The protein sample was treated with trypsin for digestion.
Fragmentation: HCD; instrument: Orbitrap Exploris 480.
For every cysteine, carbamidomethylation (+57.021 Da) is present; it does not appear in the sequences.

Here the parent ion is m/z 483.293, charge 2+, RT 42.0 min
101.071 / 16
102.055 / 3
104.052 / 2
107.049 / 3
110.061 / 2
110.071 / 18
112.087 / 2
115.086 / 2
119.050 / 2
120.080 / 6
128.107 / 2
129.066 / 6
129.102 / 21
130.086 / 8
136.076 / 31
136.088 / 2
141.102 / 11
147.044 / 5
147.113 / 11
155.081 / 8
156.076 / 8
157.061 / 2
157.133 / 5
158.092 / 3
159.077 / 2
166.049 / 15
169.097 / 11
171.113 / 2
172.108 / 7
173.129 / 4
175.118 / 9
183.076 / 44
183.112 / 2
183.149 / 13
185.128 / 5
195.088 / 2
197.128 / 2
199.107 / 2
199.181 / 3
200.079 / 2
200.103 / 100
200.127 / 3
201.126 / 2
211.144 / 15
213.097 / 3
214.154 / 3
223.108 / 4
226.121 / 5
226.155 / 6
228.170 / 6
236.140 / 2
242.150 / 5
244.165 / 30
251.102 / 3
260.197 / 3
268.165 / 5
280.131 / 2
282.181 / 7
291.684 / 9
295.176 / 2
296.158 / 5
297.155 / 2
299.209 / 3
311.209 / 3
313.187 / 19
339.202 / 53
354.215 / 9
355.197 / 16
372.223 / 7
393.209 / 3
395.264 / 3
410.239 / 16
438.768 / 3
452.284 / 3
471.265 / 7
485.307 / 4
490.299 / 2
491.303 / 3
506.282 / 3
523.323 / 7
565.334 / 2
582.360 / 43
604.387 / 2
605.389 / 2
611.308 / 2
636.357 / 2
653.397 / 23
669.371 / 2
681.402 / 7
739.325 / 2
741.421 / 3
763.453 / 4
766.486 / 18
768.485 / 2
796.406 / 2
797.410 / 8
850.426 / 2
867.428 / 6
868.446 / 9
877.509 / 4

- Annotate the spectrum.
  y1 +K	147.113
y2 +P	244.165
y3 +Q	372.223
y4 +L	485.307
y5 +P	582.360
y5^2+	291.684
y6 +A	653.397
y7 +L	766.486
b2 +AQ	200.103
b3 +L	313.187
y1-18	129.102
y1-17	130.086
y2-18	226.155
y3-18	354.215
y3-17	355.197
y5-17	565.334
y8-17	877.509
b2-17	183.076
b3-18	295.176
b3-17	296.158
a2	172.108
int. AP-28	141.102
int. LA-28	157.133
int. AP	169.097
int. PL-28	183.149
int. LA	185.128
int. PL	211.144
int. QL-28	214.154
int. QL	242.150
int. LAP	282.181
int. PLQ	339.202
int. LAPL	395.264
int. QLAP	410.239
imm. Q	101.071

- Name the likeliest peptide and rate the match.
  AQLAPLQPK
Posterior probability: 0.99

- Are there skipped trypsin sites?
  Zero missed sites.

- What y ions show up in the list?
  y1, y2, y3, y4, y5, y6 and y7.

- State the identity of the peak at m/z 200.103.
  The ion observed at m/z 200.103 is b2. It represents the first 2 residues (AQ), charge 1+.

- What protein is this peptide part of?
  Methylenetetrahydrofolate reductase (metF, Q1LS18), residues 27 to 35.